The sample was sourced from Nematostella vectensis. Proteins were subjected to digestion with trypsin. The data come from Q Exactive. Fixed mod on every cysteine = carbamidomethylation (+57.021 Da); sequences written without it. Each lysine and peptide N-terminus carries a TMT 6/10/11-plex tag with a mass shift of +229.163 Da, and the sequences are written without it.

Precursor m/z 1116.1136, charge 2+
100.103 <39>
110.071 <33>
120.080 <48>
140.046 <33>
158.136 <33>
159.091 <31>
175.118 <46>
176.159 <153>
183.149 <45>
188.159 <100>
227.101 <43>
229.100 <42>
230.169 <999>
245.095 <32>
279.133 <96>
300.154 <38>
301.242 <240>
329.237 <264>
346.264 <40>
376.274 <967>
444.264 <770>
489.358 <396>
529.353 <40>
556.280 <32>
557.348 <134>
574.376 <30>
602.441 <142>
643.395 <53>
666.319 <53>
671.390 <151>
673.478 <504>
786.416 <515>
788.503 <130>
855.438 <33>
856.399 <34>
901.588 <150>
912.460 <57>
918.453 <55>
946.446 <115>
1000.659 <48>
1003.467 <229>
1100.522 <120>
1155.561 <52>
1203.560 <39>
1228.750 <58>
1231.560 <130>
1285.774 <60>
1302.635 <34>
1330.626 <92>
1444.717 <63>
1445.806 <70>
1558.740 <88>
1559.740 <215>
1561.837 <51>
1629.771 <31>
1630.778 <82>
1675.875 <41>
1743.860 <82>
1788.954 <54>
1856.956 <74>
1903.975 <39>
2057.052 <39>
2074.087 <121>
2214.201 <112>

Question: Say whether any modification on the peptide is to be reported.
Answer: None to report.

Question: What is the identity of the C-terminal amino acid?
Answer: Lysine (K)

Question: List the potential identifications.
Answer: VDLNDCGPMVLDALIK
How sure: confident, 99%

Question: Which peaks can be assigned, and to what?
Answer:
230.169	whole tag
376.274	y1+
444.264	b2+
786.416	b5+
673.478	y4+
489.358	y2+
329.237	b1+
301.242	a1+
1003.467	b7+
671.390	b4+
901.588	y6+
602.441	y3+
557.348	b3+
788.503	y5+
1231.560	b9+
1100.522	b8+
946.446	b6+
1330.626	b10+
1558.740	b12+
1445.806	y11+
1285.774	y10+
1228.750	y9+
918.453	a6+
643.395	y10++
1000.659	y7+
229.100	int. PM
529.353	a3+
1203.560	a9+
300.154	int. LDA
1302.635	a10+
556.280	int. PMVLD
1629.771	b13+

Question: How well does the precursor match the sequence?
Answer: The error is +0.9 ppm, given a calculated m/z of 1116.1126.

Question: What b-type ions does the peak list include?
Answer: b1, b2, b3, b4, b5, b6, b7, b8, b9, b10, b12 and b13.

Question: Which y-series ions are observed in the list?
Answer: y1, y2, y3, y4, y5, y6, y7, y9, y10 and y11.

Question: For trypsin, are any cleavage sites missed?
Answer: Missed sites: 0.